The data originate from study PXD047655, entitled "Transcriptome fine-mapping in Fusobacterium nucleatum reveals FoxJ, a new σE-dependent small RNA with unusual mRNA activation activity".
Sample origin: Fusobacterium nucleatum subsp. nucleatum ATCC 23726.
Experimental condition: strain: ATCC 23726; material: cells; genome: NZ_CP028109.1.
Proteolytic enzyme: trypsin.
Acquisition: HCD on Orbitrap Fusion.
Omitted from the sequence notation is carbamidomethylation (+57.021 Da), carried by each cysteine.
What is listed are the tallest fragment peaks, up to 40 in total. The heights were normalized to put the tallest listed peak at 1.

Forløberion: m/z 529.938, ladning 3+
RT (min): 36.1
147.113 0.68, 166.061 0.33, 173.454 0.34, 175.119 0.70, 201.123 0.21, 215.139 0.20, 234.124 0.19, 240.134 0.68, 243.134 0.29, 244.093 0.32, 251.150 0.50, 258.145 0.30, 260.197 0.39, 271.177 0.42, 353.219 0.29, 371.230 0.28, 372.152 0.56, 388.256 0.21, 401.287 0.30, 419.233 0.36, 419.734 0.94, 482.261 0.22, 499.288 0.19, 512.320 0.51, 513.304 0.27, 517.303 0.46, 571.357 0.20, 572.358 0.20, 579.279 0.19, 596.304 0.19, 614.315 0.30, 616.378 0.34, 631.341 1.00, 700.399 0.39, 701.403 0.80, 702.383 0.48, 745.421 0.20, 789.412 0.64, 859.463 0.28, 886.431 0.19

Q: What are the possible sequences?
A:
1. EKIENANSANEQIK: 0.99

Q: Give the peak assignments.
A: 147.11 (y_1) | 260.20 (y_2) | 388.26 (y_3) | 517.30 (y_4) | 631.34 (y_5) | 702.38 (y_6) | 789.41 (y_7) | 258.15 (b_2) | 371.23 (b_3) | 614.32 (b_5) | 886.43 (b_8) | 499.29 (y_4-H2O) | 240.13 (b_2-H2O) | 353.22 (b_3-H2O) | 482.26 (b_4-H2O) | 596.30 (b_5-H2O) | 215.14 (internal-IE-CO) | 243.13 (internal-IE) | 244.09 (internal-EN) | 372.15 (internal-NEQ)

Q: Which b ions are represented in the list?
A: b2, b3, b5 and b8.

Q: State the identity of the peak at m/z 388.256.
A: The annotation at m/z 388.256 is y_3, which stands for the last 3 residues (QIK), charge 1+.